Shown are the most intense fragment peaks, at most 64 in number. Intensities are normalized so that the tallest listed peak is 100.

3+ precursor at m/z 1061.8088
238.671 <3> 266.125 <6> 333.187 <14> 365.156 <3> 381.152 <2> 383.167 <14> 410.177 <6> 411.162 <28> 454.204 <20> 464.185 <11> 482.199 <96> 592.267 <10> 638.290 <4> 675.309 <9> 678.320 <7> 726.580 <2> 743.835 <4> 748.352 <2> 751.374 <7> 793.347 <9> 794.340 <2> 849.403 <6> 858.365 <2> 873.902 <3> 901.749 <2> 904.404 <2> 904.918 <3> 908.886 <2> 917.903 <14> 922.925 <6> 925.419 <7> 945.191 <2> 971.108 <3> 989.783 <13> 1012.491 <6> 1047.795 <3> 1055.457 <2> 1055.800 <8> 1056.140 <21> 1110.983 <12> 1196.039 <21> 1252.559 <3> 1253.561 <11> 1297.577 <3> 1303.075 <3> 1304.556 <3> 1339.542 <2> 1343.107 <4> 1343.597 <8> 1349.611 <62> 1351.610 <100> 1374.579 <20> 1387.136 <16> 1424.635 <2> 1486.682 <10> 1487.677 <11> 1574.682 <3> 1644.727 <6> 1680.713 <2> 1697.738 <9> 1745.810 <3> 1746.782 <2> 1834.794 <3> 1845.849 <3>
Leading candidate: TDGHAPVDGIC[+57.0215]TDVTSAHPSGC[+57.0215]VTGVGSDSAR (0.99)
Molecular formula: C127H203N41O51S2; Calculated monoisotopic mass: 3182.3993 Da; Error: +1.7 ppm; Matched intensity: 84%; Backbone bonds with an ion: 16 of 31; Residues the ladder does not order: T1-D2, G3-H4, G9-I10, C11-D13, V14-T15, S16-A17, S20-V23, G25-V26, G27-D29, S30-R32
Assigned peaks:
266.125 → int GHA
333.187 → y3
381.152 → int DGHA
383.167 → a4
411.162 → b4
454.204 → a5
464.185 → b5-H2O
482.199 → b5
592.267 → y6
675.309 → y14²⁺
678.320 → b7
743.835 → y15²⁺
748.352 → y8
793.347 → b8
849.403 → y9
908.886 → b18-H2O²⁺
917.903 → b18²⁺
922.925 → y19²⁺
989.783 → y30³⁺
1055.800 → parent-H2O³⁺
1056.140 → parent-NH3³⁺
1110.983 → y22²⁺
1196.039 → y24²⁺
1252.559 → y13
1253.561 → y25²⁺
1303.075 → y26²⁺
1339.542 → b13
1343.107 → y27-NH3²⁺
1349.611 → y14
1351.610 → y27²⁺
1387.136 → y28²⁺
1486.682 → y15
1487.677 → y15+i
1644.727 → y17
1697.738 → b17
1834.794 → b18

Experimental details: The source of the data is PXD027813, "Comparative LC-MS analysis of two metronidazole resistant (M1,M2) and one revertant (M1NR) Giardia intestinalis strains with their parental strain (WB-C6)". Organism: Giardia lamblia ATCC 50803. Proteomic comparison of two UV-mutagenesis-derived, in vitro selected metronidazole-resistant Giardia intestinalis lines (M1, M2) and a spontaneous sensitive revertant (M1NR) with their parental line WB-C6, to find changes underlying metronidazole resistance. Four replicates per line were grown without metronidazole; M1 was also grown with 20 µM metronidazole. Experimental condition: material: trophozoite cells; medium: TYI-S-33; strain: WB-C6; genotype: parental, metronidazole sensitive. The digest was prepared with trypsin. Mass spectrometer: Q Exactive Plus. Fragmentation method: HCD.